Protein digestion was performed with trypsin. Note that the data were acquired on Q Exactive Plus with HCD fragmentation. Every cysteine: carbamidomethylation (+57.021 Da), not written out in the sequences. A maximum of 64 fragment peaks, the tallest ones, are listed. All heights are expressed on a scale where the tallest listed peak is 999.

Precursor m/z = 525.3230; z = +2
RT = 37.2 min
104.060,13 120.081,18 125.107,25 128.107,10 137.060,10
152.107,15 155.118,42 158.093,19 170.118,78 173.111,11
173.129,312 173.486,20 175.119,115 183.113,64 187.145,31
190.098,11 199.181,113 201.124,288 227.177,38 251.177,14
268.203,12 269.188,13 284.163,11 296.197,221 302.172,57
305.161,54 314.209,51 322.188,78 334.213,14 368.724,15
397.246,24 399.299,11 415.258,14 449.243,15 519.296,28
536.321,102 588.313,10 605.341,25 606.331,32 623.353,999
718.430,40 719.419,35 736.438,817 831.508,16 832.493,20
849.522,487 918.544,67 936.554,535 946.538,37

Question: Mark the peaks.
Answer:
mz,ion
175.119,y1
322.188,y2
536.321,y3
623.353,y4
736.438,y5
368.724,y5^2+
849.522,y6
936.554,y7
201.124,b2
314.209,b3
158.093,y1-NH3
305.161,y2-NH3
519.296,y3-NH3
605.341,y4-H2O
606.331,y4-NH3
718.430,y5-H2O
831.508,y6-H2O
832.493,y6-NH3
918.544,y7-H2O
183.113,b2-H2O
296.197,b3-H2O
173.129,a2
199.181,int LL-CO
227.177,int LL
284.163,int SK[hydroxyisobutyryl]-H2O
302.172,int SK[hydroxyisobutyryl]
397.246,int LSK[hydroxyisobutyryl]-H2O
415.258,int LSK[hydroxyisobutyryl]
449.243,int SK[hydroxyisobutyryl]F
120.081,imm F

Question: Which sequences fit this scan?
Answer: LSLLSK[hydroxyisobutyryl]FR
Certainty: strong, 85%
Not ruled out: ISLLSK[hydroxyisobutyryl]FR - very weak, 5%

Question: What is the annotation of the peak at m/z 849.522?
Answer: m/z 849.522 corresponds to y6, i.e. the last 6 residues (LLSKFR), charge 1+.

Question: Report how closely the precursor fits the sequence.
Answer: Since the calculated m/z is 525.3213, the error works out to +3.2 ppm.

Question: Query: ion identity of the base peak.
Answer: The m/z 623.353 peak is y4, meaning the last 4 residues (SKFR), charge 1+.